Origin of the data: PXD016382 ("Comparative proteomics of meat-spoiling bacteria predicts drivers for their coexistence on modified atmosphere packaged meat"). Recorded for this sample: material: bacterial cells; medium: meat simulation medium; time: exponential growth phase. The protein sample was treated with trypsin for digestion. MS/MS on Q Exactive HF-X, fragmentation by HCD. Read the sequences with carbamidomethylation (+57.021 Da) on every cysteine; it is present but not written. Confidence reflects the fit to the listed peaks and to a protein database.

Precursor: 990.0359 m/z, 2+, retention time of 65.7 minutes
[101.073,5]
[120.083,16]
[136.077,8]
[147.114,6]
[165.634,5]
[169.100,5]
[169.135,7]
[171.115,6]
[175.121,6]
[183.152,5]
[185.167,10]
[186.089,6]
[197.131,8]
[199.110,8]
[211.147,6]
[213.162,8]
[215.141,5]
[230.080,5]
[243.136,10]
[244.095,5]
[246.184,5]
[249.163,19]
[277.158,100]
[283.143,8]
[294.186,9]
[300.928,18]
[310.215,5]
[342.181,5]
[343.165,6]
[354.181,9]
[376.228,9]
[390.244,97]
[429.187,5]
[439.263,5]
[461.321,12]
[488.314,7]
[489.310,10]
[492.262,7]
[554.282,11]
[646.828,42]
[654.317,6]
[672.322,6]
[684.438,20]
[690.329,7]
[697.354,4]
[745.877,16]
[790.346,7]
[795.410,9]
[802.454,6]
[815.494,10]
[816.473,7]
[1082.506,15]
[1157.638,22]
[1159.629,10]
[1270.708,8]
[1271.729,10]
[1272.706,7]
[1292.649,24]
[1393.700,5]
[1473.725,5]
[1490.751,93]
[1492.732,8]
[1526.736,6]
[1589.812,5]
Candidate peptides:
* LYLVPTPIGNLEDMTFR, 0.99
Calculated monoisotopic mass: 1978.0234 Da | Share of listed intensity explained: 69% | Bonds covered: 8 of 16 | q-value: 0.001 | From protein: Ribosomal RNA small subunit methyltransferase I (rsmI, A0A1D2LGR4) | Protein positions: 15-31 | Neutral mass: 1978.057 Da
Marked peaks: 175.12 (y1), 554.28 (y4), 1082.51 (y9), 1292.65 (y11), 646.83 (y11++), 1393.70 (y12), 697.35 (y12++), 1490.75 (y13), 745.88 (y13++), 1589.81 (y14), 795.41 (y14++), 277.16 (b2), 390.24 (b3), 489.31 (b4), 1473.73 (y13-NH3), 249.16 (a2), 461.32 (a4), 169.14 (int. VP-CO), 171.12 (int. IG), 183.15 (int. PI-CO), 185.17 (int. LV-CO), 197.13 (int. VP), 199.11 (int. PT), 211.15 (int. PI), 213.16 (int. LV), 215.14 (int. LE-CO), 243.14 (int. LE), 310.22 (int. LVP), 376.23 (int. YLV), 120.08 (Imm-F), 136.08 (Imm-Y)